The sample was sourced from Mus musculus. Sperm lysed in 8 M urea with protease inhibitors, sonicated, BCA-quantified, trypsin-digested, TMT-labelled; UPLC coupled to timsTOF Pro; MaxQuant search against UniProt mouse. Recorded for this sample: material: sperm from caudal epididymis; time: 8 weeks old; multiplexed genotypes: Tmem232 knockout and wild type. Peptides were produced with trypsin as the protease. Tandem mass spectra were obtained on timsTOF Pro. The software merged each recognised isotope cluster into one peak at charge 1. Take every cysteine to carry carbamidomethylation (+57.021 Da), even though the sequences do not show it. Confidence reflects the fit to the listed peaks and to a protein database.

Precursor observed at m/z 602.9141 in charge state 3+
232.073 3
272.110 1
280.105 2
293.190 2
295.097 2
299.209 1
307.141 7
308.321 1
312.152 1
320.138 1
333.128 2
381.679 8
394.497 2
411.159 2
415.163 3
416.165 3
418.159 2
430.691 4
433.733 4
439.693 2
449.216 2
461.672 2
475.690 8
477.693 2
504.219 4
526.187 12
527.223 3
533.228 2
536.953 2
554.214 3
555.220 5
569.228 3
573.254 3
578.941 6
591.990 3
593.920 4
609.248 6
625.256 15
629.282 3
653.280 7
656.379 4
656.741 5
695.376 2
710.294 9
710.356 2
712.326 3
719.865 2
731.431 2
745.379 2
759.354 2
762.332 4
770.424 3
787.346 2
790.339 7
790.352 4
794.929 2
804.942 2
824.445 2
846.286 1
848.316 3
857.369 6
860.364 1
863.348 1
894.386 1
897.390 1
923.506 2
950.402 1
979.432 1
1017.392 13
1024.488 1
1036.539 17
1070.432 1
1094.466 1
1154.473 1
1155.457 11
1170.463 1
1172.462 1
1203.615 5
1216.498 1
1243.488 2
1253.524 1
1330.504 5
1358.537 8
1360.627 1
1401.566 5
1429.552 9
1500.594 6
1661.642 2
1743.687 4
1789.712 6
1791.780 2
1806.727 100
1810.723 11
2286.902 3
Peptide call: M(+15.99)T(-18.01)WHVHCFTCAACK
Confidence: tentative, 60%
Runners-up: MT(-18.01)W(+15.99)HVHCFTCAACK (doubtful, 25%); another sequence or form (doubtful, 15%)
From protein: PDZ and LIM domain protein 7 (Pdlim7, Q3TJD7) | Protein's organism: Mus musculus
Peaks accounted for, taking the likeliest candidate:
y2+: 307.141
y4+: 449.216
b7++: 475.690
b4+: 554.214
y9-NH3++: 569.228
y5+: 609.248
b5+: 653.280
y6+: 710.294
b6+: 790.339
y7+: 857.369
y8+: 1017.392
y9+: 1154.473
y10+: 1253.524
b10+: 1358.537
a11+: 1401.566
b11+: 1429.552
b12+: 1500.594
p+: 1806.727